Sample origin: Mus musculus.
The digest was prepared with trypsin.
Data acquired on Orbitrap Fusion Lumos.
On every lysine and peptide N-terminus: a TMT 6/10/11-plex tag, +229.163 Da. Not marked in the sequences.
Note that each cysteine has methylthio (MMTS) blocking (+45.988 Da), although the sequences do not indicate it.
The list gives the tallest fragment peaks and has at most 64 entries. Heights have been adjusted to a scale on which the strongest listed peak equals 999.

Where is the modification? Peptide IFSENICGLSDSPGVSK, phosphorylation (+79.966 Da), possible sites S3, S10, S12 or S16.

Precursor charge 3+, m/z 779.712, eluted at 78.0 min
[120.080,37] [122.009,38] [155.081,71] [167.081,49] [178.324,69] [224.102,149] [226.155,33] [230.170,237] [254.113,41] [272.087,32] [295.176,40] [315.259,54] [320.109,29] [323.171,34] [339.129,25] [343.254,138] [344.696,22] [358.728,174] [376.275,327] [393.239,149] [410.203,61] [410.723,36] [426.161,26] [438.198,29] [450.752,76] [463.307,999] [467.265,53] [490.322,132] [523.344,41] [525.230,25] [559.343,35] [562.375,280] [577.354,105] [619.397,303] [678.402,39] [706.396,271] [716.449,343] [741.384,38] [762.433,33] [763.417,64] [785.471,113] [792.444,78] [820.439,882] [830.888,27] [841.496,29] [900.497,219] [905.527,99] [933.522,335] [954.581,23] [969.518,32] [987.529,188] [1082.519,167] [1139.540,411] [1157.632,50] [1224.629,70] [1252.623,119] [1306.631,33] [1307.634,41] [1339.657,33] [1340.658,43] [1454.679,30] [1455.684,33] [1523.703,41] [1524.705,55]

The assignment to S12 agrees with b10 at 1339.657 and b11 at 1454.679, while the assignment to S10 does not. It is S12, and not S16, that fits y2 at 463.307, y4 at 619.397 and y5 at 716.449. On the basis of b5 at 820.439, b6 at 933.522 and b8 at 1139.540, the site that fits is S12, not S3. Position of the modification: S12. Written out: IFSENICGLSDS[+79.9663]PGVSK.

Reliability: 0.99
Labelled peaks: y1 +K 376.275, y2 +S 463.307, y3 +V 562.375, y4 +G 619.397, y5 +P 716.449, y5^2 358.728, b1 +I 343.254, b2 +F 490.322, b3 +S 577.354, b4 +E 706.396, b5 +N 820.439, b6 +I 933.522, b7 +C 1082.519, b8 +G 1139.540, b9 +L 1252.623, b10 +S 1339.657, b11 +D 1454.679, y6-98 785.471, y6-98^2 393.239, y7-98 900.497, y7-98^2 450.752, y8-98 987.529, y10-98 1157.632, y11-98 1306.631, b3-18 559.343, b12-98 1523.703, a1 315.259, a4 678.402, a5 792.444, a6 905.527, a9 1224.629, int PG 155.081, int ICG 320.109, Imm-F 120.080, whole tag 230.170, y11-98+i 1307.634, b10+i 1340.658, b11+i 1455.684, b12-98+i 1524.705